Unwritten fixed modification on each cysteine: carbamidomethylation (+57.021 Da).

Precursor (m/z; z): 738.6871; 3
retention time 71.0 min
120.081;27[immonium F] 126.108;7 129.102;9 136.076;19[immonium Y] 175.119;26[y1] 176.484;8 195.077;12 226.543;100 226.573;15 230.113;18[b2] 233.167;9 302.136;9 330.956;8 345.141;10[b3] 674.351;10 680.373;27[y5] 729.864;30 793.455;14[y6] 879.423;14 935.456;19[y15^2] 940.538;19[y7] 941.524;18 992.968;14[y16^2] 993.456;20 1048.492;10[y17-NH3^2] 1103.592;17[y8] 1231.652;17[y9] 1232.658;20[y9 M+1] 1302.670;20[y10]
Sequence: TQDLSDDHAQYFIYQTLR 99%
Mods: none; Precursor error: +0.3 ppm; Matched intensity: 51%; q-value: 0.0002; Residues the ladder does not order: T1-Q2, L4-H8, Y14-L17

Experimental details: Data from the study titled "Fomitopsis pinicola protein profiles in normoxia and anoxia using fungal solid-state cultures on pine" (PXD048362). The sample material stems from Fomitopsis pinicola. Protein cleavage by trypsin. Data acquired on Orbitrap Exploris 480.